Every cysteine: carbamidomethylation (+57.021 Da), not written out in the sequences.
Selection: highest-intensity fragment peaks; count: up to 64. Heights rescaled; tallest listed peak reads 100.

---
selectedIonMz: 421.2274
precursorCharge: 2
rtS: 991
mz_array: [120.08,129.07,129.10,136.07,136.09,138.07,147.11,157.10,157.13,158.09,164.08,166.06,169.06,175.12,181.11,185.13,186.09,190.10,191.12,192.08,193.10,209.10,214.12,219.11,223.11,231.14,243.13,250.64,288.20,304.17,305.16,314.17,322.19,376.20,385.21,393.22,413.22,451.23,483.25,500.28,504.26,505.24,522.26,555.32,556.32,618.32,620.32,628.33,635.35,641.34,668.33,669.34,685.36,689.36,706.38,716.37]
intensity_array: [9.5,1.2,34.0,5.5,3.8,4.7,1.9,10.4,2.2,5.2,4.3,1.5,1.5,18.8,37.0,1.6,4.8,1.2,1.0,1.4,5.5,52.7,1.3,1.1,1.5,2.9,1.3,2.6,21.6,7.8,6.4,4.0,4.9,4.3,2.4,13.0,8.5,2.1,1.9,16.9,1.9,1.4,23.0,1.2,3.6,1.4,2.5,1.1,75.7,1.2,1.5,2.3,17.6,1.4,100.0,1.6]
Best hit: GVGQPDIR
Conf.: 0.90
Also possible: none close
Modifications: none
Share of listed intensity explained: 24%
Backbone bonds with an ion: 5 of 7
Species: Caenorhabditis elegans
Observed mass: 840.440 Da
Order not fixed by the main ion series: G1-V2, P5-D6
Assignments:
ion	m/z
a2	129.10
y2	288.20
y1	175.12
y6	685.36
y4	500.28
b2	157.10
y1-NH3	158.09
y4²⁺	250.64
y4-NH3	483.25
y6-NH3	668.33
b3	214.12

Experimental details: This one is from Caenorhabditis elegans. The sample: material: embryos; treatment: heat stress (26 °C); extract: GFP-Trap immunoprecipitation. Digestion: trypsin. These are HCD spectra acquired on Orbitrap Exploris 480.